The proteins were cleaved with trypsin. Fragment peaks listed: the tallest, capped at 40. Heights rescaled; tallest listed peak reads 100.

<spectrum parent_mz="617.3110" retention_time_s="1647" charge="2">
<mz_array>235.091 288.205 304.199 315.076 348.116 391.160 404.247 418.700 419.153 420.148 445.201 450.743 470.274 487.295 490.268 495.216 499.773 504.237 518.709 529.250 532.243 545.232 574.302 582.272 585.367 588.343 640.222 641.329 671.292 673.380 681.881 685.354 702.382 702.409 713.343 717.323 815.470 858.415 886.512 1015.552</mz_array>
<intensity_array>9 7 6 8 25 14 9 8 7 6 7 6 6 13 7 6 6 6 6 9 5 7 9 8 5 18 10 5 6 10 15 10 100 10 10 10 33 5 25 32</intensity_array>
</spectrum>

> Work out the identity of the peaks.
288.21 = y2, 348.12 = b3, 391.16 = a4, 419.15 = b4, 470.27 = y4-NH3, 487.30 = y4, 499.77 = y9-NH3++, 532.24 = b5, 588.34 = y5, 685.35 = y6-NH3, 702.38 = y6, 815.47 = y7, 886.51 = y8, 1015.55 = y9

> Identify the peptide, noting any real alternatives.
- SMEAINTQALR (secure, 99%)

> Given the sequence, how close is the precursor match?
The error is -8.8 ppm, given a calculated m/z of 617.3164.